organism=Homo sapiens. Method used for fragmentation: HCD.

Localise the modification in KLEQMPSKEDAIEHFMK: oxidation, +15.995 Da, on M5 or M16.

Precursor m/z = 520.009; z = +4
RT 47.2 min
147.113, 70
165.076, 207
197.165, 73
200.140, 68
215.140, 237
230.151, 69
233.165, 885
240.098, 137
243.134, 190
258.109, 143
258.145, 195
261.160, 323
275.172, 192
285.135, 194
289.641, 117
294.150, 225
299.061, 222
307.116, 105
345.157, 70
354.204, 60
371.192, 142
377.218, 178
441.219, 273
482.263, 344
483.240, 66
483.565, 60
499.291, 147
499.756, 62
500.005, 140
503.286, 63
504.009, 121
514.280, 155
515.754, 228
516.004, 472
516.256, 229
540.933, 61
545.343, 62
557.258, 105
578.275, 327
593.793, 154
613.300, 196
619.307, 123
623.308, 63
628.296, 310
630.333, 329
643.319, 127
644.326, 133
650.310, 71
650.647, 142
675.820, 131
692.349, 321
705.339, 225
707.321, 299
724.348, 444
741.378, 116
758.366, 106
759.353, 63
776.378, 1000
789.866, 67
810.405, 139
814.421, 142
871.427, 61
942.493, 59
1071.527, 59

The modification sits at M16, so the peptide is KLEQMPSKEDAIEHFM(ox)K. M16 fits y4 at 578.275, b5 at 630.333 and y12²⁺ at 724.348; the alternative, M5, fails to.

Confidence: almost certain, 99%
Matched peaks: 516.004 precursor-NH3⁴⁺ M+1; 724.348 y12²⁺; 482.263 b4-NH3; 630.333 b5; 578.275 y4; 692.349 y12-CH4SO²⁺; 628.296 int PSKEDA; 707.321 y5; 441.219 y3; 516.256 precursor-NH3⁴⁺ M+2; 515.754 precursor-NH3⁴⁺; 294.150 y2; 613.300 b5-NH3; 377.218 y3-CH4SO; 514.280 y4-CH4SO; 593.793 b10²⁺; 499.291 b4; 371.192 int LEQ; 650.647 y16³⁺ M+1; 814.421 b7; 810.405 b14-NH3²⁺; 675.820 y11²⁺; 643.319 y5-CH4SO; 504.009 precursor-CH4SO⁴⁺; 289.641 y4²⁺; 741.378 b13-H2O²⁺; 557.258 int PSKED; 650.310 y16³⁺; 147.113 y1; 345.157 y5-H2O²⁺; 230.151 y2-CH4SO; 789.866 y13²⁺; 483.240 y12³⁺; 623.308 y10-H2O²⁺; 354.204 b3-NH3; 942.493 b8